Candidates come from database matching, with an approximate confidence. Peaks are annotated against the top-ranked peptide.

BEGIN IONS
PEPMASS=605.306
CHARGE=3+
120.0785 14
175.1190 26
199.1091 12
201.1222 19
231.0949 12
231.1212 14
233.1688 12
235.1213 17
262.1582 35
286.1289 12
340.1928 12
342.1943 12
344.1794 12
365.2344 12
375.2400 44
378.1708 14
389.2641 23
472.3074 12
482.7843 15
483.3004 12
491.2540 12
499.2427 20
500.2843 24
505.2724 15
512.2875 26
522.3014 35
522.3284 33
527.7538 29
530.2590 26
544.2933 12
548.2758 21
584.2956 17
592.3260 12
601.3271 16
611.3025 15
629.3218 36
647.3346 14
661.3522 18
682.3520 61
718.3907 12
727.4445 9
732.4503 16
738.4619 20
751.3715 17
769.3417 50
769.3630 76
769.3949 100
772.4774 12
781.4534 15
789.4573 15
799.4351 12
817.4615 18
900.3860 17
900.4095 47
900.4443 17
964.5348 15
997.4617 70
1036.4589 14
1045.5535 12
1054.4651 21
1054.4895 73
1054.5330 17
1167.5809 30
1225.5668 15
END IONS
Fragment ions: 175.1190 is y1 +R, 262.1582 is y2 +S, 375.2400 is y3 +I, 522.3014 is y4 +F, 682.3520 is y5 +C[Carbamidomethyl], 769.3630 is y6 +S, 900.4095 is y7 +M, 997.4617 is y8 +P, 499.2427 is y8^2+, 1054.4895 is y9 +G, 527.7538 is y9^2+, 1167.5809 is y10 +I, 584.2956 is y10^2+, 647.3346 is b6, 817.4615 is b8 +IG, 1045.5535 is b10 +PM, 505.2724 is y4-17, 751.3715 is y6-18, 1036.4589 is y9-18, 500.2843 is b5-18, 629.3218 is b6-18, 799.4351 is b8-18, 789.4573 is a8, 378.1708 is int. FTE, 491.2540 is int. LFTE, 120.0785 is Imm-F
Candidates: {"VGLFTEIGPMSC[Carbamidomethyl]FISR": "very high"}
Modifications: carbamidomethylation on C12
Molecular formula: C81H128N20O23S2
Calculated mass: 1812.8903 Da
Matched intensity: 52%
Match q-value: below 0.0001
Source protein: DNA-directed RNA polymerase II subunit RPB7 (POLR2G, P62487)
Measured neutral mass: 1812.896 Da
Order not fixed by the main ion series: V1-E6

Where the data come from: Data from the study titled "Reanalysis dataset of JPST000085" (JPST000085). The sample was taken from Homo sapiens. Deep single-shot proteome profiling of a human induced pluripotent stem cell line using a two-meter monolithic silica C18 capillary column without prefractionation. There are no experimental groups; runs appear to be repeated analyses of three samples. Conditions of this sample: strain: 585A1 induced pluripotent stem cell line; material: cells. Protein digestion was performed with trypsin. Measurements were performed with TripleTOF 5600 as the instrument.